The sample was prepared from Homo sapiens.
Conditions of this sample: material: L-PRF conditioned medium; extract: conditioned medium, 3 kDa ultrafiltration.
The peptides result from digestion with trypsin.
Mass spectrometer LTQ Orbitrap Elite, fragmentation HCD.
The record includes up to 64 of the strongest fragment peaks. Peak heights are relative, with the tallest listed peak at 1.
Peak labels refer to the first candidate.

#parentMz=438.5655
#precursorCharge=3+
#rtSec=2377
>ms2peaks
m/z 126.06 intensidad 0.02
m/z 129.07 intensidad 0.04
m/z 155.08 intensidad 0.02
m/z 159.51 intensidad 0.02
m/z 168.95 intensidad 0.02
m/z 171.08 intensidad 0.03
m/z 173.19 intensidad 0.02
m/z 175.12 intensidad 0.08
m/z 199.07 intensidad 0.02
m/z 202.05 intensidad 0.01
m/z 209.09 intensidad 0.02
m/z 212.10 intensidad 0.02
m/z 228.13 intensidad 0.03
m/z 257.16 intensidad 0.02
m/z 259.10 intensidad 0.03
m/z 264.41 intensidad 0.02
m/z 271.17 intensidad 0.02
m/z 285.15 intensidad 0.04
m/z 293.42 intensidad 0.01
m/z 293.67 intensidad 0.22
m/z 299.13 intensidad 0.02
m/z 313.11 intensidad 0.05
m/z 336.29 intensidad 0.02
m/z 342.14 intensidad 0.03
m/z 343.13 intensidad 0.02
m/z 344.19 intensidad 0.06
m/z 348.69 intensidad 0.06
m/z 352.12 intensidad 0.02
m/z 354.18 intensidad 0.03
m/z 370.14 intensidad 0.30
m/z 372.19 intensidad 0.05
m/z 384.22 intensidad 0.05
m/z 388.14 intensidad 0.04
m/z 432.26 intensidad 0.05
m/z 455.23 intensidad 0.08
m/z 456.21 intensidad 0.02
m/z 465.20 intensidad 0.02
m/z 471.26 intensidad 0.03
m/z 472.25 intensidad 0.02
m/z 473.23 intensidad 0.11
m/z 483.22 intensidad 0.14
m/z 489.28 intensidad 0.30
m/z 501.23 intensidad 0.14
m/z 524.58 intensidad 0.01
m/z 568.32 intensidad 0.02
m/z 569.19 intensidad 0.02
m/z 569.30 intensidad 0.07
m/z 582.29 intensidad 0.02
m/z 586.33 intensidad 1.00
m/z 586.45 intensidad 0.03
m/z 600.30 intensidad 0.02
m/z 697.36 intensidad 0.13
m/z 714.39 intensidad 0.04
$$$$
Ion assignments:
175.12,y1 +R
432.26,y4 +GSL
489.28,y5 +G
586.33,y6 +P
293.67,y6²⁺
714.39,y7 +Q
388.14,b5
501.23,b6 +L
600.30,b7 +V
271.17,y2-NH3
472.25,y5-NH3
568.32,y6-H2O
569.30,y6-NH3
697.36,y7-NH3
348.69,y7-H2O²⁺
199.07,b2-H2O
313.11,b4-H2O
370.14,b5-H2O
483.22,b6-H2O
582.29,b7-H2O
473.23,a6
155.08,internal-PG
212.10,internal-PGG
228.13,internal-VQ
259.10,internal-SGGG
299.13,internal-PGGS
Peptide candidates:
1. ESGGGLVQPGGSLR - near certain
Calculated monoisotopic mass: 1312.6735 Da
Error: +0.9 ppm
Intensity explained: 80%
Bonds covered: 7 of 13
Observed mass: 1312.675 Da
Termini: one end was not made by the enzyme